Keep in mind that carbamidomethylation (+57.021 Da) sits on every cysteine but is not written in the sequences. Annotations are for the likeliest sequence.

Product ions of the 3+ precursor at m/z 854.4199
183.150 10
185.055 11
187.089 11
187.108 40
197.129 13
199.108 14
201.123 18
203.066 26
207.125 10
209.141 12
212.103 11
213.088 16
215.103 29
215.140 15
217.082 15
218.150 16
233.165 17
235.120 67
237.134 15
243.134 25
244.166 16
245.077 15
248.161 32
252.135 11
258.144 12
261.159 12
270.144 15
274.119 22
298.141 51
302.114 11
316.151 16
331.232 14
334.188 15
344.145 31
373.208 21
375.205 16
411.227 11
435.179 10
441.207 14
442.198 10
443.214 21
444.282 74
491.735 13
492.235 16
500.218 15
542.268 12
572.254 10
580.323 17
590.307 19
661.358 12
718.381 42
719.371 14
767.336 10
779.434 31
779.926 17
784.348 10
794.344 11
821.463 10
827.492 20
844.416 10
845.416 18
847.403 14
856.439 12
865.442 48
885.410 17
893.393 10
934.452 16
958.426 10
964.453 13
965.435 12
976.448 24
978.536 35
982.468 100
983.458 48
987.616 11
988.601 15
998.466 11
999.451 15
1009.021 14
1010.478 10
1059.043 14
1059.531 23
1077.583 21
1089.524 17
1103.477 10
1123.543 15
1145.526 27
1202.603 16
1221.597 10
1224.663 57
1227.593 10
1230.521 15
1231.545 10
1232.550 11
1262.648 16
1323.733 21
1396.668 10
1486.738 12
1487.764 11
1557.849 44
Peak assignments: 218.150 y2 +AK | 331.232 y3 +L | 590.307 y6 +SGD | 661.358 y7 +A | 718.381 y8 +G | 865.442 y9 +F | 978.536 y10 +I | 1077.583 y11 +V | 1224.663 y12 +F | 1323.733 y13 +V | 1557.849 y15 +PH | 779.434 y15 2+ | 1059.043 y20 2+ | 1123.543 y21 2+ +E | 203.066 b2 +DS | 316.151 b3 +L | 201.123 y2-NH3 | 185.055 b2-H2O | 298.141 b3-H2O | 334.188 VPH internal | 344.145 EDV internal | 580.323 PHVFV internal
Call: DSLETDEDVPHVFVIFGASGDLAK 99%
PTMs: none
Chemical formula: C114H173N27O40
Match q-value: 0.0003
Residues the ladder does not order: D1-S2, T5-V9, P10-H11, S19-D21, A23-K24

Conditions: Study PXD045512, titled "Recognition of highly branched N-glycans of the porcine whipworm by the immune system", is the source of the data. Sample from Trichuris suis. Peptides were produced with trypsin as the protease. For these measurements the instrument was Q Exactive.